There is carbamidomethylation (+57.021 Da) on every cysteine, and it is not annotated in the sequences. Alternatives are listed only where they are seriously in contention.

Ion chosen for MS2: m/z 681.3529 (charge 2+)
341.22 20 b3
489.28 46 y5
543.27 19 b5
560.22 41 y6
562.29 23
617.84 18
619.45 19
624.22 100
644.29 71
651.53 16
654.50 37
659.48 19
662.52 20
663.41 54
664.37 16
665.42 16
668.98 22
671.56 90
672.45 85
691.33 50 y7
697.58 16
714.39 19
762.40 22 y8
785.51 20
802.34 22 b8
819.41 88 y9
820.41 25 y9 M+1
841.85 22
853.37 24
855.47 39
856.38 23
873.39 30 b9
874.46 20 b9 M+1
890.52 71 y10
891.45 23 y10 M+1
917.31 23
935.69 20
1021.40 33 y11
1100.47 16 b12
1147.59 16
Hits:
- INLMAGAMAGAVSR (firm, 99%)
Modifications: none
Formula: C56H100N18O17S2
Error: -3.1 ppm
Matched intensity: 39%
Cleavages seen: 8 of 13
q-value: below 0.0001
Protein: Calcium-binding mitochondrial carrier protein SCaMC-2 (CGI_10017741, K1QR48)
Species: Magallana gigas
Order not shown by the fragments: I1-L3, G10-V12, S13-R14

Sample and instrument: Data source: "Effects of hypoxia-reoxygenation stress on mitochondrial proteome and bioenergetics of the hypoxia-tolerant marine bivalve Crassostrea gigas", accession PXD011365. The biological source of the sample is Magallana gigas. Sample conditions: material: gill mitochondria; extract: phosphoprotein-enriched mitochondrial proteins. Enzyme: trypsin. Fragments were measured at unit resolution, so match them within 0.5 m/z.